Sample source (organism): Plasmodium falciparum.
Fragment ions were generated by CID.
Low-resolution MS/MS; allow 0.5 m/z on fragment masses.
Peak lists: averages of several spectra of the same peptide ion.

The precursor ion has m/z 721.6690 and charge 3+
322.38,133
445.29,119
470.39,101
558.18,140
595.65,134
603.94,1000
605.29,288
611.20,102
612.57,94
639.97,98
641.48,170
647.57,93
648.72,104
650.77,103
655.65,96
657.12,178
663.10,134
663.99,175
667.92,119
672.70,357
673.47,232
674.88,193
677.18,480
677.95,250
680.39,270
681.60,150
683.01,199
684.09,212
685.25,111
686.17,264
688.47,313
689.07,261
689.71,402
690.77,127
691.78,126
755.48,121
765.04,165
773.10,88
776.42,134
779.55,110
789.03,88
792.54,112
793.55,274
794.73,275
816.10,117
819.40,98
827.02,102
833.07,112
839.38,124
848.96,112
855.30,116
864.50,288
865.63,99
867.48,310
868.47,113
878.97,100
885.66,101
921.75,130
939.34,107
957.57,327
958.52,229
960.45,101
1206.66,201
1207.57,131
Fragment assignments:
- y2, 322.38
- y10^2, 603.94
- b11-18^2, 641.48
- y11^2 or b12-18^2, 677.18
- y5, 680.39
- b12^2, 686.17
- y6, 793.55
- y7, 864.50
- y7 iso1, 865.63
- b16^2, 921.75
- b8, 957.57
- b8 iso1, 958.52
- y10, 1206.66
- y10 iso1, 1207.57
ID: EHNTLNTFPNMALNEDFR, 90%
Mods: none
Formula: C93H139N27O31S
Theoretical neutral mass: 2161.9851 Da
Bonds covered: 5 of 17
Order not fixed by the main ion series: E1-F8, P9-M11, N14-D16, F17-R18